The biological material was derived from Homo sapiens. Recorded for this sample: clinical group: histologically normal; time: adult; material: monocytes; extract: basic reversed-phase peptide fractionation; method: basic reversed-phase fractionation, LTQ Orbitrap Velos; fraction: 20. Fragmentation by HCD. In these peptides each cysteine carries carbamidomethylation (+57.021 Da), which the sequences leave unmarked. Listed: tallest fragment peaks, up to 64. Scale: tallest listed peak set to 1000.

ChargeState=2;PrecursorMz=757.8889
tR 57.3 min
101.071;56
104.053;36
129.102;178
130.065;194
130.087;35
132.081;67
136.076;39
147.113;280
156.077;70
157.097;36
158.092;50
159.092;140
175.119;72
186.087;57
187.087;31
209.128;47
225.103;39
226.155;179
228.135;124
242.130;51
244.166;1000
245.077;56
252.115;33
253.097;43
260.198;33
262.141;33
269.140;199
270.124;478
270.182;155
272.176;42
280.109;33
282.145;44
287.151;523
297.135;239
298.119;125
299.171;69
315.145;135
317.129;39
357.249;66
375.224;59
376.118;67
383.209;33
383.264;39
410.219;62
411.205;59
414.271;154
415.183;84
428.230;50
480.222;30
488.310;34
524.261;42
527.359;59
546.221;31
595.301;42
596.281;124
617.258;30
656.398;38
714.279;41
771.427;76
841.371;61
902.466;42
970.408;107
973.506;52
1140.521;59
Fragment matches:
ion	m/z
a1	101.071
immonium M	104.053
y1-H2O	129.102
y1-NH3	130.087
y1	147.113
NA-CO internal	158.092
immonium W	159.092
NA internal	186.087
y2-H2O	226.155
LN internal	228.135
y2	244.166
DE internal	245.077
a2	287.151
b2-H2O	297.135
b2-NH3	298.119
LNA internal	299.171
b2	315.145
NAM internal	317.129
y3	357.249
MDE internal	376.118
b3-H2O	410.219
b3-NH3	411.205
y4	414.271
DEIG internal	415.183
b3	428.230
b4-H2O	524.261
y5	527.359
b5-H2O	595.301
b5-NH3	596.281
y6	656.398
y7	771.427
b7-H2O	841.371
y8	902.466
b8-H2O	970.408
y9	973.506
b10-H2O	1140.521
Top hit: QWLNAMDEIGLPK, secure, 99%
Molecular formula: C68H107N17O20S | Monoisotopic mass: 1513.7599 Da | Precursor error: +2.2 ppm | Explained intensity: 69% | Backbone bonds with an ion: 11 of 12 | Species: Homo sapiens | Measured neutral mass: 1513.763 Da | Residues the ladder does not order: Q1-W2